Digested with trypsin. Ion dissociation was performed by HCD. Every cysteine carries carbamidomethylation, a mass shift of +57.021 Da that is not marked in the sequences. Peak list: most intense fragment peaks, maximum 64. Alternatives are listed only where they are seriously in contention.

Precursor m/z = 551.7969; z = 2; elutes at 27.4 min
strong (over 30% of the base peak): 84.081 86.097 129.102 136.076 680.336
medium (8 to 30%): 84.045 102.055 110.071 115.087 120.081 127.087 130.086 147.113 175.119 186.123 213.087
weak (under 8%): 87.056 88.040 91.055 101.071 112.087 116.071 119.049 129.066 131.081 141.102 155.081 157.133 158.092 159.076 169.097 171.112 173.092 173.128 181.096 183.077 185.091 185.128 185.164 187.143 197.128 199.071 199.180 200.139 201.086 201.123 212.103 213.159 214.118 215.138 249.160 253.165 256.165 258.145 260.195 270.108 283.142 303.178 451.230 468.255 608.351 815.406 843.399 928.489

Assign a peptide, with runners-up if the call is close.
[-17.0265]-QSLRPDYIK
Match confidence: 0.95

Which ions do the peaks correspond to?
147.113 = y1 +K, 260.195 = y2 +I, 199.071 = b2 +[-17.0265]-QS, 468.255 = b4 +LR, 680.336 = b6 +PD, 843.399 = b7 +Y, 129.102 = y1-H2O, 130.086 = y1-NH3, 451.230 = b4-NH3, 84.045 = a1, 815.406 = a7, 173.128 = internal-SL-CO, 185.091 = internal-PD-CO, 201.123 = internal-SL, 213.087 = internal-PD, 84.081 = Imm-K-NH3, 86.097 = Imm-L/I, 88.040 = Imm-D, 101.071 = Imm-Q, 112.087 = Imm-R-NH3, 136.076 = Imm-Y

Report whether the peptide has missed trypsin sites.
No, none.

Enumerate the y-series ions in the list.
y1 and y2.